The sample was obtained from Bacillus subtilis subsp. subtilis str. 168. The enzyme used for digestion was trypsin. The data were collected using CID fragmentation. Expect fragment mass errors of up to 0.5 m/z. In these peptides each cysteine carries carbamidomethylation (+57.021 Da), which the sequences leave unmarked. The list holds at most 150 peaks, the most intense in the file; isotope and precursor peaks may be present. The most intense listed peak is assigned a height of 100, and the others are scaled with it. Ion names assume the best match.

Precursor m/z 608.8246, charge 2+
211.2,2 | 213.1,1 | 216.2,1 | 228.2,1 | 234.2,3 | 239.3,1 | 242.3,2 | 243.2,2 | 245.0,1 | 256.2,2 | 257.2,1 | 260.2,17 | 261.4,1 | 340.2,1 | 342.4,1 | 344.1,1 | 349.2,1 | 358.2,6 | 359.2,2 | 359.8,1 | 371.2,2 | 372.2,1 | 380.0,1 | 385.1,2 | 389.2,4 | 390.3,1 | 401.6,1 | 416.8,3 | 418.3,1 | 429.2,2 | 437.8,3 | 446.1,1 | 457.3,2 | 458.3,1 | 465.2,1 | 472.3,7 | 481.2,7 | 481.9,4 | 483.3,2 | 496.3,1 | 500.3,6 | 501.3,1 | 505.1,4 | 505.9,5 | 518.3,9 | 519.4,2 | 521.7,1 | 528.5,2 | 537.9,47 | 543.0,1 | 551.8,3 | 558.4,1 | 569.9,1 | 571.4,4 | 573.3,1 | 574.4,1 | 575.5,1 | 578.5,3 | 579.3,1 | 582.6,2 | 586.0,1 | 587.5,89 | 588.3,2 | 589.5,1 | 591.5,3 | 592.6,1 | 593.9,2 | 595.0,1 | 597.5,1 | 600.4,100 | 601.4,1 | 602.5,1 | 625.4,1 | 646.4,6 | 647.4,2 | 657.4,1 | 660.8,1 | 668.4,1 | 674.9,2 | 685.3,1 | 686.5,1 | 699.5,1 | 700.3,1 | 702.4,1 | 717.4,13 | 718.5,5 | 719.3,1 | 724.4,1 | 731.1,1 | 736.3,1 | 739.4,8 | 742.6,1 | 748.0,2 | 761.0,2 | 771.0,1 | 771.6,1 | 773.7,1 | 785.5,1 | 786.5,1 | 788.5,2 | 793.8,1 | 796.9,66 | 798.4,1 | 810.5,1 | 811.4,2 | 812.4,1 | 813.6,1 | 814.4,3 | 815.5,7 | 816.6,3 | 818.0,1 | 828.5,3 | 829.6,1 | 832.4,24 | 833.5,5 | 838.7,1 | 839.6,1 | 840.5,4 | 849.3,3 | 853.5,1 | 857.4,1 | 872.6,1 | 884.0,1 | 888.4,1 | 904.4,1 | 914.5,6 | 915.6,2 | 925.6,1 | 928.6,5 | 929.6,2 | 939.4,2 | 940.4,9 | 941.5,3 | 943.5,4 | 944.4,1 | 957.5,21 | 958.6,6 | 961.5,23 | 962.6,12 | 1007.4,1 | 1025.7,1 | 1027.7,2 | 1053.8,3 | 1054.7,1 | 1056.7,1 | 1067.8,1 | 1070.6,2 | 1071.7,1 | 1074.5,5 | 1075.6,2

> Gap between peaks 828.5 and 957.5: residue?
The spacing comes out at 129.0. That corresponds to glutamate (E), residue mass 129.0.

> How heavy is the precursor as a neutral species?
First m/z − 1.00728, then × 2: 1215.635 Da.

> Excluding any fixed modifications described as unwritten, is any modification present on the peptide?
Yes, the following: carbamylation on the N-terminus.

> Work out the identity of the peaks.
260.2 (y2 +IK) | 389.2 (y3 +E) | 518.3 (y4 +E) | 646.4 (y5 +K) | 717.4 (y6 +A) | 832.4 (y7 +D) | 416.8 (y7^2) | 961.5 (y8 +E) | 1074.5 (y9 +I) | 537.9 (y9^2) | 256.2 (b2 +[Carbamyl]-VI) | 571.4 (b5 +EDA) | 828.5 (b7 +KE) | 957.5 (b8 +E) | 242.3 (y2-H2O) | 371.2 (y3-H2O) | 814.4 (y7-H2O) | 815.5 (y7-NH3) | 943.5 (y8-H2O) | 811.4 (b7-NH3) | 940.4 (b8-NH3) | 372.2 (y3-H2O M+1) | 390.3 (y3 M+1) | 519.4 (y4 M+1) | 647.4 (y5 M+1) | 718.5 (y6 M+1) | 812.4 (b7-NH3 M+1) | 816.6 (y7-NH3 M+1) | 829.6 (b7 M+1) | 833.5 (y7 M+1) | 941.5 (b8-NH3 M+1) | 944.4 (y8-H2O M+1) | 958.6 (b8 M+1) | 962.6 (y8 M+1) | 1075.6 (y9 M+1)

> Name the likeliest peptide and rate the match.
[Carbamyl]-VIEDAKEEIK (strong)

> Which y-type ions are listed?
y2, y3, y4, y5, y6, y7, y8 and y9.

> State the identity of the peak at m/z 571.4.
The m/z 571.4 peak is b5, meaning the first 5 residues (VIEDA), charge 1+.

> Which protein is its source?
Pyruvate dehydrogenase E1 component subunit alpha (pdhA, P21881), residues 320 to 329.

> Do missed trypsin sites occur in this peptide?
1 left uncut: after K6.